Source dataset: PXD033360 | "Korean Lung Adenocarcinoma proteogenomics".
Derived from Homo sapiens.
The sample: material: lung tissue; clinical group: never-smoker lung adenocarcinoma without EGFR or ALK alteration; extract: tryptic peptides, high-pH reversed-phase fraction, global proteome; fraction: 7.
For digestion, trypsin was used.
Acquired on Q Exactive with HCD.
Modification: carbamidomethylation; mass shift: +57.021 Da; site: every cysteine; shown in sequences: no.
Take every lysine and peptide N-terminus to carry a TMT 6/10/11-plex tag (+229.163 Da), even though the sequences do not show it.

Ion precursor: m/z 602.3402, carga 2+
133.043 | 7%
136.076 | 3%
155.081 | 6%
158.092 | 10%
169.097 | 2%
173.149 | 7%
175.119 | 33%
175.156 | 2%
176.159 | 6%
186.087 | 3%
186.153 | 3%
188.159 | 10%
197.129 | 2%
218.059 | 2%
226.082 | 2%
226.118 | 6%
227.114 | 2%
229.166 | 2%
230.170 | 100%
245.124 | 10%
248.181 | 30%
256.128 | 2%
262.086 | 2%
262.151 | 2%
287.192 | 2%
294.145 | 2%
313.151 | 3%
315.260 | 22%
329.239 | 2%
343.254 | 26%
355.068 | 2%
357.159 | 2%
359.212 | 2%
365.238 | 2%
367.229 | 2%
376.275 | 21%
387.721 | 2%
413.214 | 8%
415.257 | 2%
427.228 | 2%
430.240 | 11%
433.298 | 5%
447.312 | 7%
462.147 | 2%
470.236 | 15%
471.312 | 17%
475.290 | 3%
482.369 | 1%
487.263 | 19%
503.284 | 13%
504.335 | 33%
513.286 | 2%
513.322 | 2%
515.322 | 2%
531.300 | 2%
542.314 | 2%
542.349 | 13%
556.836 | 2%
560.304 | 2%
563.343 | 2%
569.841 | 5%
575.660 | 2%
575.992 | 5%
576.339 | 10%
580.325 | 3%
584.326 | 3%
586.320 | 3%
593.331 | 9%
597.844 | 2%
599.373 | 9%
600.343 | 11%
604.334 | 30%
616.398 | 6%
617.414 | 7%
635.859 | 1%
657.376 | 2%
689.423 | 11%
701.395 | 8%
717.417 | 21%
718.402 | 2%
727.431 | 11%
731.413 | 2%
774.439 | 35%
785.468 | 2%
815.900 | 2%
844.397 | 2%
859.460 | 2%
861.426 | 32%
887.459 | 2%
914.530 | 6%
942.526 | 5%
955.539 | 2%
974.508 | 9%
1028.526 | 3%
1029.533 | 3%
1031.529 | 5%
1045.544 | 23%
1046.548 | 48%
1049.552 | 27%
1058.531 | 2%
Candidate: ICTIGPASR - 99%
Molecular formula: C48[13C]4H91N14[15N]O15S
Monoisotopic mass: 1202.6644 Da
Neutral mass: 1202.666 Da
Specificity: one end was not made by the enzyme
Fragment annotation: 133.043 = immonium C(cam), 158.092 = y1-NH3, 175.119 = y1, 226.118 = internal GPA, 230.170 = tag ion, 245.124 = y2-NH3, 256.128 = internal PAS, 262.151 = y2, 313.151 = internal GPAS, 315.260 = a1, 343.254 = b1, 413.214 = y4-NH3, 430.240 = y4, 470.236 = y5-NH3, 475.290 = a2, 487.263 = y5, 503.284 = b2, 576.339 = a3, 586.320 = b3-H2O, 593.331 = precursor-H2O++, 600.343 = y6, 604.334 = b3, 689.423 = a4, 701.395 = y7, 717.417 = b4, 774.439 = b5, 844.397 = y8-NH3, 861.426 = y8, 914.530 = a7, 942.526 = b7